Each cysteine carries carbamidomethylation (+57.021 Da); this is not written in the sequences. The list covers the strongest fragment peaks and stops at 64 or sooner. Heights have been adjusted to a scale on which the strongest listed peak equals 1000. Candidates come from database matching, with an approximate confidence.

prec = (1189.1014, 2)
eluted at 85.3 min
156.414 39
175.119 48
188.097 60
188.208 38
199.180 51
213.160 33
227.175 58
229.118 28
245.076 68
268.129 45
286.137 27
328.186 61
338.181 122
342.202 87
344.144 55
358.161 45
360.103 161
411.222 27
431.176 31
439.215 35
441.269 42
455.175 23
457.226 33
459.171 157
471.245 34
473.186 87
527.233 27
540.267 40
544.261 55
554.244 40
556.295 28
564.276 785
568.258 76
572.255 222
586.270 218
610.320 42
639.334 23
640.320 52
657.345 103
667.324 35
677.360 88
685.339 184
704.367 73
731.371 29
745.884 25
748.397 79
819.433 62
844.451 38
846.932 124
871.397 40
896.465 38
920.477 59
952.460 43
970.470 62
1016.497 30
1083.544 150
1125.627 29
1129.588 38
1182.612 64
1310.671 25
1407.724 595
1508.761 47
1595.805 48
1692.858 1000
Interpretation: LLDEDVPSTPGAVYTAAIPEYR [99%]
Modifications: none | Chemical formula: C107H165N25O36 | Monoisotopic mass: 2376.1849 Da | Error: +1.4 ppm | Share of listed intensity explained: 82% | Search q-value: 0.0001
Peak annotations:
* 175.119 = y(1)+
* 199.180 = a(2)+
* 227.175 = b(2)+
* 229.118 = internal LD
* 245.076 = internal DE
* 268.129 = internal PST-H2O
* 286.137 = internal PST
* 338.181 = y(2)+
* 342.202 = b(3)+
* 344.144 = internal EDV
* 358.161 = internal LDE
* 360.103 = internal DED
* 411.222 = internal AIPE
* 459.171 = internal DEDV
* 471.245 = b(4)+
* 473.186 = internal LDED
* 564.276 = y(4)+
* 568.258 = b(5)-H2O+
* 586.270 = b(5)+
* 657.345 = a(6)+
* 667.324 = b(6)-H2O+
* 677.360 = y(5)+
* 685.339 = b(6)+
* 704.367 = y(13)++
* 731.371 = y(6)-NH3+
* 745.884 = y(14)-H2O++
* 748.397 = y(6)+
* 819.433 = y(7)+
* 846.932 = y(16)++
* 896.465 = y(17)++
* 920.477 = y(8)+
* 952.460 = b(9)-H2O+
* 970.470 = b(9)+
* 1083.544 = y(9)+
* 1182.612 = y(10)+
* 1310.671 = y(12)+
* 1407.724 = y(13)+
* 1508.761 = y(14)+
* 1595.805 = y(15)+
* 1692.858 = y(16)+

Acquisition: Species of origin: Marchantia polymorpha. Sample conditions: run type: fraction series; material: thallus with rhizoids; pooled conditions: Tak-1, Tak-2, Mpfer-1, Mpmri-1; extract: strong cation exchange fractionation; fraction: SCX fraction 5. Digestion: trypsin. Fragmentation by HCD; spectra measured on Q Exactive Plus.